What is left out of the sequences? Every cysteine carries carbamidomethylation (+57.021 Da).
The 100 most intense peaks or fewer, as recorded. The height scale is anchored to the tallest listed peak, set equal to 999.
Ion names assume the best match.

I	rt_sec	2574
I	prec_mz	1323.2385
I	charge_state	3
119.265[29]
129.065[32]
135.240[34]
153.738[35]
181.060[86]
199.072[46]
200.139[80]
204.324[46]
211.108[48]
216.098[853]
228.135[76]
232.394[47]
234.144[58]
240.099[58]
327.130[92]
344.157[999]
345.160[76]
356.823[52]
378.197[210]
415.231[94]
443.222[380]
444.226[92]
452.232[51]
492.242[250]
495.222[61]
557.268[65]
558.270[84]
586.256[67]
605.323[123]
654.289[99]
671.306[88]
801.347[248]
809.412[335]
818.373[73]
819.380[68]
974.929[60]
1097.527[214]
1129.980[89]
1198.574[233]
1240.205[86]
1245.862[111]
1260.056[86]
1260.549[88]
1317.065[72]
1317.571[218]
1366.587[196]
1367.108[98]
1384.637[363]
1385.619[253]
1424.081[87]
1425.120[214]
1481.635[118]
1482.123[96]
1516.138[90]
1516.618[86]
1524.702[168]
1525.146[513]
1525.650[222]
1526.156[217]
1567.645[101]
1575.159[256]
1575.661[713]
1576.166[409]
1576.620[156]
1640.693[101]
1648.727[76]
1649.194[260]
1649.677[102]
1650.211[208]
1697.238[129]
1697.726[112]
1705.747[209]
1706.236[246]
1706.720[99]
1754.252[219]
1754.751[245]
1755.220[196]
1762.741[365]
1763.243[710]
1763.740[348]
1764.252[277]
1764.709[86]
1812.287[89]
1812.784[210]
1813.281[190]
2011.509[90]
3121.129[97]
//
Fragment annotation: 234.144 is y_2 +SK, 378.197 is y_4 +GS, 492.242 is y_5 +N, 605.323 is y_6 +L, 809.412 is y_8 +GF, 1097.527 is y_11 +SSN, 1198.574 is y_12 +T, 1384.637 is y_14 +GE, 1317.065 is y_25^2, 1366.587 is y_26^2 +V, 1424.081 is y_27^2 +D, 1575.159 is y_30^2 +TSN, 1648.727 is y_31^2 +F, 1705.747 is y_32^2 +N, 1762.741 is y_33^2 +N, 1812.287 is y_34^2 +V, 216.098 is b_2 +SQ, 344.157 is b_3 +Q, 443.222 is b_4 +V, 557.268 is b_5 +N, 671.306 is b_6 +N, 818.373 is b_7 +F, 1516.138 is y_29-NH3^2, 1697.238 is y_32-NH3^2, 1754.252 is y_33-NH3^2, 199.072 is b_2-NH3, 327.130 is b_3-NH3, 654.289 is b_6-NH3, 801.347 is b_7-NH3, 1317.571 is b_12-NH3, 415.231 is a_4, 200.139 is internal QV-CO, 228.135 is internal QV, 345.160 is b_3+i, 444.226 is b_4+i, 558.270 is b_5+i, 819.380 is b_7+i, 1575.661 is y_30^2+i, 1576.166 is y_30^2+2i, 1697.726 is y_32-NH3^2+i, 1706.236 is y_32^2+i, 1754.751 is y_33-NH3^2+i, 1763.243 is y_33^2+i, 1763.740 is y_33^2+2i, 1764.252 is y_33^2+3i, 1812.784 is y_34^2+i, 1813.281 is y_34^2+2i
Top candidate: SQQVNNFTSNDVDMETDHYSNGVGETSSNGFLNGSSK with an M+1 precursor
Match confidence: 75%
Competing matches: SQQVNNFTSN(+0.98)DVDMETDHYSNGVGETSSNGFLNGSSK 10%; SQQVNNFTSNDVDMETDHYSN(+0.98)GVGETSSNGFLNGSSK 5%
Protein: Ran-binding protein 9 (RANBP9, Q96S59)
Location: 550-586
Protein's organism: Homo sapiens
Observed mass: 3966.694 Da (M+1 peak)

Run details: Sampled organism(s): Homo sapiens. Peptides were generated by digestion with trypsin. Fragmented by HCD.